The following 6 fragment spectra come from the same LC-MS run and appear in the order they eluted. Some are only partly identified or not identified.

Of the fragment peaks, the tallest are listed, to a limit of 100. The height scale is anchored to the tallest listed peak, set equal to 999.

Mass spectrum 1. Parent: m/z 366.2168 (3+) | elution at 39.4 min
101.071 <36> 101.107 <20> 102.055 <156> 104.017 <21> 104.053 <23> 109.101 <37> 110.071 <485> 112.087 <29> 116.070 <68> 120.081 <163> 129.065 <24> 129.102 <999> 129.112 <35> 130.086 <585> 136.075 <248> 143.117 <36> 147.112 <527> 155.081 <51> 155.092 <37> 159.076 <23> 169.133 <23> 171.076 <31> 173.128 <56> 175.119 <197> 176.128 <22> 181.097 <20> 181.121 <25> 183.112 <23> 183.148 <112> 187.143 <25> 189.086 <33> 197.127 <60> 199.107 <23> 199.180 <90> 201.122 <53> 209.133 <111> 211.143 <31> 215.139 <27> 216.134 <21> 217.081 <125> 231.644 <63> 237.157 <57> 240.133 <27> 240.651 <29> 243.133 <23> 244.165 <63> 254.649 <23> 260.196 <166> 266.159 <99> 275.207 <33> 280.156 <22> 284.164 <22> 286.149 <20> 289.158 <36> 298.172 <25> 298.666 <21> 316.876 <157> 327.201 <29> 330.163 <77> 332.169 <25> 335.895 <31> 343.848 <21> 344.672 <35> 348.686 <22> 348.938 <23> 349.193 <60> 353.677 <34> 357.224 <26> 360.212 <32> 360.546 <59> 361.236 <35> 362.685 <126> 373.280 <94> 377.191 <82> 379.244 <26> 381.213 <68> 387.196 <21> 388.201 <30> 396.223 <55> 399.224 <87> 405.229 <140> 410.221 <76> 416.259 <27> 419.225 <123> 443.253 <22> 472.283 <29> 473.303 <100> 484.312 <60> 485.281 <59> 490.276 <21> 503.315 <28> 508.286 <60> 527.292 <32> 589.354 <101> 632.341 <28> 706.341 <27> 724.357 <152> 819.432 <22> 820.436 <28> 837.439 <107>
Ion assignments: 147.11 is y1 +K | 260.20 is y2 +I | 373.28 is y3 +L | 187.14 is y3²⁺ | 589.35 is y5 +SE | 266.16 is b2 +HK | 379.24 is b3 +L | 508.29 is b4 +E | 254.65 is b4²⁺ | 724.36 is b6 +SE | 362.69 is b6²⁺ | 837.44 is b7 +L | 419.23 is b7²⁺ | 129.10 is y1-H2O | 130.09 is y1-NH3 | 484.31 is y4-H2O | 361.24 is b3-H2O | 181.12 is b3-H2O²⁺ | 490.28 is b4-H2O | 289.16 is b5-H2O²⁺ | 706.34 is b6-H2O | 353.68 is b6-H2O²⁺ | 819.43 is b7-H2O | 410.22 is b7-H2O²⁺ | 360.21 is p-H2O³⁺ | 330.16 is internal LES | 101.11 is imm. K | 102.06 is imm. E | 110.07 is imm. H
Top candidate: HKLESELIK
ID confidence: 99%

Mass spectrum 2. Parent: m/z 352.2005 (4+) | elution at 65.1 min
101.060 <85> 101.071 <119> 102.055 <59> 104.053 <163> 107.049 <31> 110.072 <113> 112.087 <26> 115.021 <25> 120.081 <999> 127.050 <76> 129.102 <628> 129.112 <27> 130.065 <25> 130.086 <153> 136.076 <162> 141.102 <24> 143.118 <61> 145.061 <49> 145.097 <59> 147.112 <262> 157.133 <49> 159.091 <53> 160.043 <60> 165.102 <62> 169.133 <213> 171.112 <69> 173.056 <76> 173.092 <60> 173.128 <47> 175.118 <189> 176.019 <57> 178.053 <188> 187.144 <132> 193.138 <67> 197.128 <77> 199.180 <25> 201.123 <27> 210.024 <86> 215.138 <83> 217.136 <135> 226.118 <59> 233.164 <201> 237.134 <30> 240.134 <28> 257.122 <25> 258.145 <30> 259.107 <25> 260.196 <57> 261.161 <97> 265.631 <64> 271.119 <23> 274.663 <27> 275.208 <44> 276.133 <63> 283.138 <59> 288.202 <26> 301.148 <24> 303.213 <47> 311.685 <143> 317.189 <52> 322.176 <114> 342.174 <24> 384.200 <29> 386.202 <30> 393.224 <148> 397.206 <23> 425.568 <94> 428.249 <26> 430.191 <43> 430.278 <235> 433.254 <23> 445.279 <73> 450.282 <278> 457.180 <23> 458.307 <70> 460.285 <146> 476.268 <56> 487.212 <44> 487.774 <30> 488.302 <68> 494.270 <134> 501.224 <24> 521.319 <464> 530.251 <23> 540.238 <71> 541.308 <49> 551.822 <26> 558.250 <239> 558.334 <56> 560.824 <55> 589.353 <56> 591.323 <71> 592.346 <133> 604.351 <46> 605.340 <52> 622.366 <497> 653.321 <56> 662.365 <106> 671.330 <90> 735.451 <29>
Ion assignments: 147.11 is y1 +K | 303.21 is y2 +R | 450.28 is y3 +F | 521.32 is y4 +A | 261.16 is y4²⁺ | 622.37 is y5 +T | 311.69 is y5²⁺ | 735.45 is y6 +L | 560.82 is y10²⁺ | 171.11 is b2 +IG | 671.33 is b7 | 129.10 is y1-H2O | 130.09 is y1-NH3 | 433.25 is y3-NH3 | 604.35 is y5-H2O | 605.34 is y5-NH3 | 487.77 is y9-H2O²⁺ | 551.82 is y10-H2O²⁺ | 397.21 is b4-NH3 | 653.32 is b7-H2O | 384.20 is b8-NH3²⁺ | 143.12 is a2 | 258.15 is a3 | 301.15 is internal GDK | 386.20 is internal KEGA | 430.19 is internal GDKE | 102.06 is imm. E | 112.09 is imm. R-NH3 | 120.08 is imm. F | 129.11 is imm. R
Top candidate: IGDKEGALTAFRK
ID confidence: 99%

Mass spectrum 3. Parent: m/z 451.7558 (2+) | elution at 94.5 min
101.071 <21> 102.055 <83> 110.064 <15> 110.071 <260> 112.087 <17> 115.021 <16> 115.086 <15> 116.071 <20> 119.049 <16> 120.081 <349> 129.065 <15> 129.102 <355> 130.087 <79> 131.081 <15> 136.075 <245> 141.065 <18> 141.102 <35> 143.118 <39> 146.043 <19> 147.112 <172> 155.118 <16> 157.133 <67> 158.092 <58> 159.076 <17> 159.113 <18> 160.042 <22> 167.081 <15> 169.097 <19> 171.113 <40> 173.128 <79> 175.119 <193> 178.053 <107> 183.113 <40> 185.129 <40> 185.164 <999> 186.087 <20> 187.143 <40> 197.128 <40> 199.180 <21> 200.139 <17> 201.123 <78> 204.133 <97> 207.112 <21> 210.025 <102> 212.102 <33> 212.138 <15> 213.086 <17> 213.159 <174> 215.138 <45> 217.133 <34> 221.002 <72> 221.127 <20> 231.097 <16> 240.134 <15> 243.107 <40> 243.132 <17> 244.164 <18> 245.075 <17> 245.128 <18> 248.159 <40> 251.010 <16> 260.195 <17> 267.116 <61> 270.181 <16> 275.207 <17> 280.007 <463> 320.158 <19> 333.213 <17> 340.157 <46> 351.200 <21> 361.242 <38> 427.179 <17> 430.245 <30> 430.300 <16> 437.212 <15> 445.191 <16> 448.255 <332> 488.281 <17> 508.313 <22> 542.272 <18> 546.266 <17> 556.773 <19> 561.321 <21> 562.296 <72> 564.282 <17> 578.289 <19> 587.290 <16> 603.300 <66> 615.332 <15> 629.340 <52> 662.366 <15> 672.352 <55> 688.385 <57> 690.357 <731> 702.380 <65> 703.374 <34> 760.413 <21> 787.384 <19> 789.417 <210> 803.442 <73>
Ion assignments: 147.11 is y1 +K | 204.13 is y2 +G | 351.20 is y3 +F | 448.26 is y4 +P | 562.30 is y5 +N | 690.36 is y7 +GA | 789.42 is y8 +V | 213.16 is b2 +LV | 270.18 is b3 +G | 129.10 is y1-H2O | 130.09 is y1-NH3 | 430.25 is y4-H2O | 185.16 is a2 | 101.07 is internal GA-CO | 129.07 is internal GA | 158.09 is internal AN-CO | 186.09 is internal AN | 212.10 is internal NP | 217.13 is internal PF-CO | 243.11 is internal GAN | 245.13 is internal PF | 120.08 is imm. F
Top candidate: LVGANPFGK
ID confidence: 99%

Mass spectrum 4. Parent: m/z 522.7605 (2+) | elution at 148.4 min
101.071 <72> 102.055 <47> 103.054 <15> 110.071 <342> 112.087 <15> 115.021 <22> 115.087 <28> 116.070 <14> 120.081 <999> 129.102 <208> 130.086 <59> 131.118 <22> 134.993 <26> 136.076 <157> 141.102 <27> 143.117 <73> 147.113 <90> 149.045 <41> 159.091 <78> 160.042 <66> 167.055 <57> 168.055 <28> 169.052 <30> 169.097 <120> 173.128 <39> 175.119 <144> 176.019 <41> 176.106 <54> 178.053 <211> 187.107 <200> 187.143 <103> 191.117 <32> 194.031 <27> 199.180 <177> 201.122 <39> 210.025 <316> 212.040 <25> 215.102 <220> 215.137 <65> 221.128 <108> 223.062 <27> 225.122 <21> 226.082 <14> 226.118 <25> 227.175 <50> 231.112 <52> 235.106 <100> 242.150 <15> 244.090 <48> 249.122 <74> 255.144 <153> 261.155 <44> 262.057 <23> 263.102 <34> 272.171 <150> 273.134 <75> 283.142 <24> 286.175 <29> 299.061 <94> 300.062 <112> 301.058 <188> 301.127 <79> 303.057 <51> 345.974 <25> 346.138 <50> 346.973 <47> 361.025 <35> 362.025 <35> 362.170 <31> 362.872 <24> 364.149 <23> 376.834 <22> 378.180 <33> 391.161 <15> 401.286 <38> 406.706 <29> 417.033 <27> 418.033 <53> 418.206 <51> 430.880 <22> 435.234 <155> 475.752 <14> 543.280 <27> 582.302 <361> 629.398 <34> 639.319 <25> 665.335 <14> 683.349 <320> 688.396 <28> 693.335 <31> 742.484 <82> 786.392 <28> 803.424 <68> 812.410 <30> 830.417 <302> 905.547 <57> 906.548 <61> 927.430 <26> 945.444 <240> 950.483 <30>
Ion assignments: 175.12 is y1 +R | 272.17 is y2 +P | 435.23 is y3 +Y | 582.30 is y4 +F | 683.35 is y5 +T | 830.42 is y6 +F | 945.44 is y7 +D | 215.10 is b2 +VD | 362.17 is b3 +F | 255.14 is y2-NH3 | 418.21 is y3-NH3 | 283.14 is y4-NH3²⁺ | 665.34 is y5-H2O | 812.41 is y6-H2O | 406.71 is y6-H2O²⁺ | 927.43 is y7-H2O | 187.11 is a2 | 221.13 is internal FT-CO | 231.11 is internal FT-H2O | 235.11 is internal DF-CO | 249.12 is internal FT | 263.10 is internal DF | 346.14 is internal DFT-H2O | 364.15 is internal DFT | 112.09 is imm. R-NH3 | 120.08 is imm. F | 136.08 is imm. Y
Top candidate: VDFTFYPR
ID confidence: 99%

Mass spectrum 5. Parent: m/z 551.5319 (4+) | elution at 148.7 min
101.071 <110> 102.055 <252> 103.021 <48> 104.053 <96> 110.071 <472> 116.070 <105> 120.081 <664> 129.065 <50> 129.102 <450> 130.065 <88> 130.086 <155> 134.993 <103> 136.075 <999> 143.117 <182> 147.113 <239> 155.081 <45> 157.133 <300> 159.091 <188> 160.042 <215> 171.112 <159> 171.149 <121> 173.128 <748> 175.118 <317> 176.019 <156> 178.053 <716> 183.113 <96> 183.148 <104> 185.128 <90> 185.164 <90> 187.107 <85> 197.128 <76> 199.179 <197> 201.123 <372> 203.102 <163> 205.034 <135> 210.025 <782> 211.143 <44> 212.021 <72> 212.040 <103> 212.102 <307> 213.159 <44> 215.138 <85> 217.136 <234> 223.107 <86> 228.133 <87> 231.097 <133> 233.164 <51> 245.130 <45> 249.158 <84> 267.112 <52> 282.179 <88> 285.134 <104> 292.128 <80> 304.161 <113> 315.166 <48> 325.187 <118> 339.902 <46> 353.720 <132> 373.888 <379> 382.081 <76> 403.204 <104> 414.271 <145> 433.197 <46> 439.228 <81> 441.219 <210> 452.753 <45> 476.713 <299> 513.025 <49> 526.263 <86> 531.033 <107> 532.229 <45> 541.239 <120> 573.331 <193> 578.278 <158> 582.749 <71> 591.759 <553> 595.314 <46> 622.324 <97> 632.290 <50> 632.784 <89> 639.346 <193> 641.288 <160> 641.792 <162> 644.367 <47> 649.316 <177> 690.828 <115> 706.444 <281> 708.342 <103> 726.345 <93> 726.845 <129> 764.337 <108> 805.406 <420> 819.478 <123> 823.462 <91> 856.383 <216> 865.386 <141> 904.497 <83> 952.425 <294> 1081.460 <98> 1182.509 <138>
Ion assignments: 175.12 is y1 +R | 304.16 is y2 +E | 441.22 is y3 +H | 578.28 is y4 +H | 649.32 is y5 +A | 764.34 is y6 +D | 865.39 is y7 +T | 433.20 is y7²⁺ | 952.43 is y8 +S | 476.71 is y8²⁺ | 1081.46 is y9 +E | 541.24 is y9²⁺ | 1182.51 is y10 +T | 591.76 is y10²⁺ | 641.29 is y11²⁺ +V | 690.83 is y12²⁺ +V | 726.35 is y13²⁺ +A | 201.12 is b2 +SL | 315.17 is b3 +N | 526.26 is b5 +PN | 639.35 is b6 +L | 823.46 is b8 +LA | 632.29 is y5-NH3 | 532.23 is y9-H2O²⁺ | 582.75 is y10-H2O²⁺ | 632.78 is y11-NH3²⁺ | 183.11 is b2-H2O | 622.32 is b6-NH3 | 173.13 is a2 | 325.19 is internal LNP | 439.23 is internal LNPN | 102.06 is imm. E | 110.07 is imm. H | 641.79 is y11²⁺ M+1 | 726.85 is y13²⁺ M+1
Top candidate: SLNPNLLAVVTESTDAHHER
ID confidence: 99%

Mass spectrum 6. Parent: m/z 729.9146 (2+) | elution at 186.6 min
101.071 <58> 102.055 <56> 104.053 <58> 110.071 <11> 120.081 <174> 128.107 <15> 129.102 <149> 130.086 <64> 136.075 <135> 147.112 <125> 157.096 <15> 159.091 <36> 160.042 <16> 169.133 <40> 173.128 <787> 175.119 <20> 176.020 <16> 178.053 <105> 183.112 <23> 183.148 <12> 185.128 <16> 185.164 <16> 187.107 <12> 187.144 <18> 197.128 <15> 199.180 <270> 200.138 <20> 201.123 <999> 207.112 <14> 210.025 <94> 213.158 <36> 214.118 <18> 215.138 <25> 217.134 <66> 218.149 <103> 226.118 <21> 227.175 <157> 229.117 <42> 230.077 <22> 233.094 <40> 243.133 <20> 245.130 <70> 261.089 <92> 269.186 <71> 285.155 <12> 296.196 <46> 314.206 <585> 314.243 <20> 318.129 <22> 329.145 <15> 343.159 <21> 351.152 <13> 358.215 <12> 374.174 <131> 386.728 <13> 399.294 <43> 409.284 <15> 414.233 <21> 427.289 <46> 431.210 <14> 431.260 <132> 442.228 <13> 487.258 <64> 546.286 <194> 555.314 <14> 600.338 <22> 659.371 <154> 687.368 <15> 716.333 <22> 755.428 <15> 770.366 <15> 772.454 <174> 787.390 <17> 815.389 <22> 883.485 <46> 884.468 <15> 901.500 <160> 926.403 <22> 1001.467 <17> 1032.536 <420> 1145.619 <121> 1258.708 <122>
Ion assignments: 175.12 is y1 +R | 1032.54 is y8 | 1145.62 is y9 +L | 1258.71 is y10 +L | 201.12 is b2 +SL | 314.21 is b3 +L | 427.29 is b4 +L | 716.33 is y5-NH3 | 183.11 is b2-H2O | 296.20 is b3-H2O | 409.28 is b4-H2O | 173.13 is a2 | 199.18 is internal LL-CO | 227.18 is internal LL | 102.06 is imm. E | 159.09 is imm. W
Top candidate: SLLLKNGWESRR
ID confidence: 70%

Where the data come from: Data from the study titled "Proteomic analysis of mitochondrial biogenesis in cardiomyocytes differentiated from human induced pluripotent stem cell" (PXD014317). Species listed for the study: Homo sapiens and Mus musculus. Conditions of this sample: material: iPSC-derived cardiomyocytes; time: day 13 of differentiation; extract: mitochondria-enriched protein extract. Enzymatic digestion was performed using trypsin. Instrument: Q Exactive.